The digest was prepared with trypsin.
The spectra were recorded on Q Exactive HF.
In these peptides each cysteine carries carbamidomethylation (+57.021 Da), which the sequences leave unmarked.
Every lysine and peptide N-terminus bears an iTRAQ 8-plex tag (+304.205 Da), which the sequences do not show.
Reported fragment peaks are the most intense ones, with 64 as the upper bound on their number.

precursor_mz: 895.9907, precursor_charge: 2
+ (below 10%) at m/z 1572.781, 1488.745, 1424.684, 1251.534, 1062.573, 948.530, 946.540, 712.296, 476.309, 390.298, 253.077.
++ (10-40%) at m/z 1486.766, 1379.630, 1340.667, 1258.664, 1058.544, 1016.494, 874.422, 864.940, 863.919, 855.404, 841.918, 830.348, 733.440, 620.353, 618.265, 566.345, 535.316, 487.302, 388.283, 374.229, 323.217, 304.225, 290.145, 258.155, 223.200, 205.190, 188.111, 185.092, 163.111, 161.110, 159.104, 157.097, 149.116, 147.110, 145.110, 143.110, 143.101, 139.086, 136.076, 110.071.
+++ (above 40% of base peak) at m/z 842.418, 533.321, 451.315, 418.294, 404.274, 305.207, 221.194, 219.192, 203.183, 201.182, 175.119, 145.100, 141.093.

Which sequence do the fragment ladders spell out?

Precursor m/z 895.9907, charge 2+, neutral mass 1789.967 Da.

The y series goes from the C-terminus, and its starting value is water plus a proton (19.018):
y1 451.315: +432.297 = K(+304.21)
y2 566.345: +115.030 = D
y 1058.544: +492.199 = an open gap
y 1258.664: +200.120 = a gap that may be L/I + S, or T + V (this step gives no order)
From the end of the y ladder to the whole peptide (MH+): 532.31 = a gap that may be D + L/I, or E + V, or M + P, or N + N, after taking off the terminal +304.21 (this step gives no order)

Beginning at a proton (1.007), read the b ions from the N-terminus:
b1 418.294: +417.287 = L/I with the terminal +304.21
b2 533.321: +115.027 = D
b3 620.353: +87.032 = S
b4 733.440: +113.087 = L/I
b 948.530: +215.090 = a gap that may be N + T, or Q + S (this step gives no order)
b 1062.573: +114.043 = N
b 1340.667: +278.094 = a gap that may be D + Y, or F + M, or M + M(+15.99) (this step gives no order)
Final b -> MH+ less water: 432.30 = K(+304.21)

Across the two ladders, b 1062.573 to the complement of y 566.345: 163.06 = Y

These singly charged ions give only part of the sequence: LDSL{215.090}NYDK. L is written for L/I.

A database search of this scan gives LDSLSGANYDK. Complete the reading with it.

SGA accounts for the 215.090 gap (calc. 215.091).
Whole peptide: calculated 1789.967 Da, measured 1789.967.

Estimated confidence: 99%
Peak labels:
y1 451.315
y2 566.345
y7 1058.544
y9 1258.664
b1 418.294
b2 533.321
b3 620.353
b4 733.440
b7 948.530
b8 1062.573
b10 1340.667
a1 390.298
Y immonium 136.076